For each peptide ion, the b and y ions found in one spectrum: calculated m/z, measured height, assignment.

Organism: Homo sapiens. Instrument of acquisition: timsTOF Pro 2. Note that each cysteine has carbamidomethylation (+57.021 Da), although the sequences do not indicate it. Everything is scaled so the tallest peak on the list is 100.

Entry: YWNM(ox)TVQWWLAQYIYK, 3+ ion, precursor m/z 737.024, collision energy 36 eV
785.419 -- 100 "y6"
939.403 -- 38 "b7"
1270.662 -- 38 "y9"
1084.583 -- 36 "y8"
811.344 -- 32 "b6"
898.503 -- 32 "y7"
1125.482 -- 29 "b8"
586.324 -- 24 "y4"
712.276 -- 14 "b5"

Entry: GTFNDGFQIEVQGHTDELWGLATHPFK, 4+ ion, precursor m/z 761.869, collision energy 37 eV
870.483 -- 100 "y8"
528.785 -- 52 "y9(2+)"
407.235 -- 49 "y7(2+)"
391.234 -- 49 "y3"
1033.010 -- 40 "y18(2+)"
854.926 -- 40 "y15(2+)"
1089.553 -- 38 "y19(2+)"
813.462 -- 35 "y7"
528.293 -- 34 "y4"
968.489 -- 33 "y17(2+)"
1109.490 -- 33 "b10"
918.955 -- 30 "y16(2+)"
629.341 -- 30 "y5"
867.363 -- 27 "b8"
938.411 -- 23 "b17(2+)"
1169.647 -- 23 "y10"
1056.562 -- 23 "y9"
1298.689 -- 23 "y11"
700.378 -- 22 "y6"
739.305 -- 22 "b7"
535.215 -- 21 "b5"
1116.503 -- 19 "b20(2+)"
1153.582 -- 19 "y20(2+)"
420.188 -- 17 "b4"
1327.617 -- 14 "b24(2+)"
592.236 -- 13 "b6"
1413.716 -- 12 "y12"
826.415 -- 11 "y14(2+)"
1255.627 -- 7 "y22(2+)"

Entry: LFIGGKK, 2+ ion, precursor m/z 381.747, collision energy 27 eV
389.251 -- 100 "y4"
261.160 -- 86 "b2"
275.208 -- 56 "y2"
374.244 -- 46 "b3"
502.335 -- 40 "y5"
649.403 -- 22 "y6"

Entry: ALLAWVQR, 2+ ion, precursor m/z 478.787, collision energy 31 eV
659.362 -- 100 "y5"
772.446 -- 87 "y6"
588.325 -- 33 "y4"
298.213 -- 20 "b3"
303.178 -- 18 "y2"
402.246 -- 17 "y3"
885.531 -- 10 "y7"
369.250 -- 8 "b4"
555.329 -- 5 "b5"

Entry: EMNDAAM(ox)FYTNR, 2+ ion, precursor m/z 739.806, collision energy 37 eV
700.341 -- 100 "y5"
1218.521 -- 40 "y10"
918.414 -- 39 "y7"
390.210 -- 33 "y3"
847.377 -- 31 "y6"
561.197 -- 20 "b5"
261.090 -- 19 "b2"
289.162 -- 17 "y2"
989.451 -- 16 "y8"
375.133 -- 15 "b3"
926.338 -- 14 "b8"
553.273 -- 14 "y4"
779.270 -- 12 "b7"
490.160 -- 11 "b4"
632.234 -- 9 "b6"
1104.478 -- 7 "y9"

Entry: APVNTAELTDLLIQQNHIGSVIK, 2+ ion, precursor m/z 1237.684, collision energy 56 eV
683.336 -- 100 "b7"
503.319 -- 86 "y5"
1123.622 -- 72 "y10"
483.256 -- 27 "b5"
1238.663 -- 23 "b12"
1462.874 -- 11 "y13"

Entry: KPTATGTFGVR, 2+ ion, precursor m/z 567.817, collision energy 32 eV
1006.532 -- 100 "y10"
657.357 -- 96 "b7"
808.431 -- 46 "y8"
909.479 -- 40 "y9"
737.394 -- 25 "y7"
556.309 -- 11 "b6"

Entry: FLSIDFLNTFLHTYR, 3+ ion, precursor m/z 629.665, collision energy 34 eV
1051.532 -- 100 "y8"
713.859 -- 60 "y11(2+)"
582.812 -- 41 "y9(2+)"
836.441 -- 36 "y6"
937.489 -- 31 "y7"
439.230 -- 30 "y3"
656.346 -- 29 "y10(2+)"
261.160 -- 28 "b2"
469.248 -- 22 "y7(2+)"
813.917 -- 20 "y13(2+)"
1311.698 -- 20 "b11"
1311.684 -- 17 "y10"
1051.546 -- 16 "b9"
689.373 -- 16 "y5"
836.455 -- 16 "b7"
870.459 -- 15 "y14(2+)"
576.303 -- 14 "b5"
1164.616 -- 14 "y9"
576.289 -- 13 "y4"

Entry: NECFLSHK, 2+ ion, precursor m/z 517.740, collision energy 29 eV
791.387 -- 100 "y6"
404.123 -- 32 "b3"
484.288 -- 32 "y4"
631.356 -- 30 "y5"
371.204 -- 18 "y3"
551.192 -- 18 "b4"
244.093 -- 17 "b2"
920.429 -- 15 "y7"
664.276 -- 11 "b5"

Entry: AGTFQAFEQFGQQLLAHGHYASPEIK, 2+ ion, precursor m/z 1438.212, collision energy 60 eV
852.389 -- 100 "b8"
1563.828 -- 95 "y14"
644.361 -- 71 "y6"
573.324 -- 69 "y5"
1209.601 -- 66 "y11"
1312.596 -- 54 "b12"
1001.505 -- 44 "y9"
1322.685 -- 38 "y12"
486.292 -- 36 "y4"
1435.769 -- 12 "y13"
1127.516 -- 9 "b10"
1440.654 -- 9 "b13"